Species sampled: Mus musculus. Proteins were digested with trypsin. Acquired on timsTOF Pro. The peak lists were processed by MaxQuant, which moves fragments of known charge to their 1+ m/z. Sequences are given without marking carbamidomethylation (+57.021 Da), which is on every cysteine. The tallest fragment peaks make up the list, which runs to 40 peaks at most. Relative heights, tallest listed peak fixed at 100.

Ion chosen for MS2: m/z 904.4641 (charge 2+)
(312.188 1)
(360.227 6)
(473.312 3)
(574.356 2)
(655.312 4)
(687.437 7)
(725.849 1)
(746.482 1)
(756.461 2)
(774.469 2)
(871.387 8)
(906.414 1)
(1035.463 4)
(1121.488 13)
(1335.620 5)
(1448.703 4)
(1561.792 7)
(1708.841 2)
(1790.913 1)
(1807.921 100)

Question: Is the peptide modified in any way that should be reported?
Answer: Yes, the peptide carries hydroxyisobutyrylation on K5.

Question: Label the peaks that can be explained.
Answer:
  655.31 y5
  871.39 y7
  1121.49 y9
  1335.62 y10
  1448.70 y11
  1561.79 y12
  1708.84 y13
  360.23 b3
  473.31 b4
  687.44 b5
  774.47 b6
  756.46 b6-H2O
  746.48 a6
  1807.92 precursor

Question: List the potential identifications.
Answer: VFIIK(+86.04)SYSEDDIHR - 0.90

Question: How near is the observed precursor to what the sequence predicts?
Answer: Calculated m/z: 904.4649; error: -0.9 ppm.